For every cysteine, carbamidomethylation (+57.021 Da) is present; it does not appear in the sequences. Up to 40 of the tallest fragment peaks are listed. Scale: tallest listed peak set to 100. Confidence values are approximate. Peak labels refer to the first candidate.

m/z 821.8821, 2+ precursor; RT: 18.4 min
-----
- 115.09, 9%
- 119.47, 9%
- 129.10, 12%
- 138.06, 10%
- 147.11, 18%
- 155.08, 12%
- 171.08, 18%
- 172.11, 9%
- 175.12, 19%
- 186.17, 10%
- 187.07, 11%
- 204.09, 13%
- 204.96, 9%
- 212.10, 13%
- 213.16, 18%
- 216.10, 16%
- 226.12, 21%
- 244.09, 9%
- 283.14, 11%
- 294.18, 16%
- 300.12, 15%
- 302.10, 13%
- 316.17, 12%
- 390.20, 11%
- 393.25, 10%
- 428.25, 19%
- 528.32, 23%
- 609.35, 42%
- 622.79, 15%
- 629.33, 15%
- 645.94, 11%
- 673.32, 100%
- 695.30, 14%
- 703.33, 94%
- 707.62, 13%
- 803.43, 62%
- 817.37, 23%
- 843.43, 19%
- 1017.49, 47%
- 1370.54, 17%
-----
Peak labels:
mz,ion
147.11,y1
390.20,y3
703.33,y6
817.37,y7
1017.49,y9
129.10,y1-H2O
695.30,b7-H2O
Candidate sequences:
1) LDPNGESLNPSENEK [0.90]
Mods: none
Chemical formula: C67H107N19O29
Calculated monoisotopic mass: 1641.7482 Da
Mass error: +0.9 ppm
Source protein: 39S ribosomal protein L41, mitochondrial (724790, A0A7M7G7L5)
Taxon: Apis mellifera
Observed mass: 1641.750 Da

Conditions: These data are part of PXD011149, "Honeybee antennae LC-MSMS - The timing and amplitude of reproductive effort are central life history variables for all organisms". Biological source: Apis mellifera. Proteins were cut into peptides with trypsin. Data acquired on Q Exactive.